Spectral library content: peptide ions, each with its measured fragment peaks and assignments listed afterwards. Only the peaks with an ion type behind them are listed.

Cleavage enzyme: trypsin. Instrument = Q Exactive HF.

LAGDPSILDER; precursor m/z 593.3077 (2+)
```
#1 157.098;2 internal PS-CO
#2 157.133;34 a(2)
#3 158.092;1 y(1)-NH3
#4 167.081;2 internal PS-H2O
#5 175.118;10 y(1)
#6 183.112;1 internal SI-H2O
#7 185.092;6 internal PS
#8 185.128;31 b(2)
#9 201.123;2 internal SI
#10 242.149;8 b(3)
#11 244.092;7 internal AGD
#12 280.164;4 internal PSI-H2O
#13 287.134;2 y(2)-NH3
#14 298.175;4 internal PSI
#15 304.160;47 y(2)
#16 357.175;12 b(4)
#17 402.160;1 y(3)-NH3
#18 411.258;2 internal PSIL
#19 415.223;12 y(7)^2+
#20 419.186;6 y(3)
#21 515.245;1 y(4)-NH3
#22 526.285;4 internal PSILD
#23 532.271;10 y(4)
#24 541.260;1 b(6)
#25 645.354;8 y(5)
#26 732.386;15 y(6)
#27 811.428;4 y(7)-H2O
#28 812.417;4 y(7)-NH3
#29 829.438;100 y(7)
#30 944.463;4 y(8)
#31 1001.486;18 y(9)
#32 1072.523;10 y(10)
```
Match confidence: firm

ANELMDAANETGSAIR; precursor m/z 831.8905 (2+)
```
#1 169.060;6 b(2)-NH3
#2 175.118;14 y(1)
#3 186.086;47 b(2)
#4 244.093;9 internal NE
#5 298.103;44 b(3)-NH3
#6 315.129;100 b(3)
#7 357.174;10 internal NEL
#8 411.185;15 b(4)-NH3
#9 428.213;29 b(4)
#10 604.340;14 y(6)
#11 733.383;13 y(7)
#12 847.428;71 y(8)
#13 918.459;56 y(9)
#14 989.505;73 y(10)
#15 1104.522;97 y(11)
#16 1235.564;96 y(12)
```
Match confidence: firm